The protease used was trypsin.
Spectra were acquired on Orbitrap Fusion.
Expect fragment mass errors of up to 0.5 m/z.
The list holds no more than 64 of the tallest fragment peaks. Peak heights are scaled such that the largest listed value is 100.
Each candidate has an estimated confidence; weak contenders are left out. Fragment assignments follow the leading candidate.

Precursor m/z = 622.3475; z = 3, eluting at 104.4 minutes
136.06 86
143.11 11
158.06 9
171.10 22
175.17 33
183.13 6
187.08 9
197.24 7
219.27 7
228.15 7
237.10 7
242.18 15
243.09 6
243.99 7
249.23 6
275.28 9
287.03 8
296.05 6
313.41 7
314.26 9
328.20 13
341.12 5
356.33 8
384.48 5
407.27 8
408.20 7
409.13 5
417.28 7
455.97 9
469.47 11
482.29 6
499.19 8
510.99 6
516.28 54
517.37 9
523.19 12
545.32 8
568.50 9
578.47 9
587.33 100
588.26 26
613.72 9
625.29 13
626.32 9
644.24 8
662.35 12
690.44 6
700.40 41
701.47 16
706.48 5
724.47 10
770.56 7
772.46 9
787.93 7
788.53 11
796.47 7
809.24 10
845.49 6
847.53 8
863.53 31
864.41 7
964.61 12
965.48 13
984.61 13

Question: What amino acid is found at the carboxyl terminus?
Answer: R, arginine.

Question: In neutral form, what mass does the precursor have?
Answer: Applying (m/z − 1.00728) × 3 yields 1864.021 Da.

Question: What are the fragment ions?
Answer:
587.33 → y6
136.06 → immonium Y
516.28 → y5
700.40 → y7
175.17 → y1
863.53 → y8
588.26 → y6 isotope
171.10 → b2
701.47 → y7 isotope
242.18 → b3
328.20 → y3-17
625.29 → b8
984.61 → b11-18
964.61 → y9
143.11 → a2
788.53 → b9
517.37 → y5 isotope
568.50 → b7
796.47 → b17^2+
864.41 → y8 isotope
845.49 → y8-18
341.12 → b4

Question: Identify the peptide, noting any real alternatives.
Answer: IGAVGAVGYLTYLAGNAVR 0.99

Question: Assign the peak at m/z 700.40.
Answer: The signal at m/z 700.40 is annotated y7: the last 7 residues (LAGNAVR), charge 1+.